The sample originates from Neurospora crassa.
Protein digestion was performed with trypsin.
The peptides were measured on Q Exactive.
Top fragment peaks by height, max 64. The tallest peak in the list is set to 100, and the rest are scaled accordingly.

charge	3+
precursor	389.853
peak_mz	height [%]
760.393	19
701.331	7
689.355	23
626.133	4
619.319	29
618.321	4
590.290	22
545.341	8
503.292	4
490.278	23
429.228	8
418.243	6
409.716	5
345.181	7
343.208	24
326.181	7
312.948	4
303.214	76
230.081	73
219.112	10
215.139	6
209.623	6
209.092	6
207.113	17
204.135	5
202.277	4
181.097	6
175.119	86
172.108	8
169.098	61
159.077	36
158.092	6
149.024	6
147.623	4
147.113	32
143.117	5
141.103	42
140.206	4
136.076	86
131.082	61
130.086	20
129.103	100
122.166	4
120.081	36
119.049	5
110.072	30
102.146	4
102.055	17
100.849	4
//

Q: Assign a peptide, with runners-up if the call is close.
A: YM(+15.99)PAVGDDKR (prob. 0.99)

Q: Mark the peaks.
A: 136.076 is imm. Y, 175.119 is y(1)+, 303.214 is y(2)+, 689.355 is y(6)+, 590.290 is y(5)+, 760.393 is y(7)+, 429.228 is y(8)++, 345.181 is y(6)++, 158.092 is y(1)-NH3+, 418.243 is y(3)+, 209.623 is y(3)++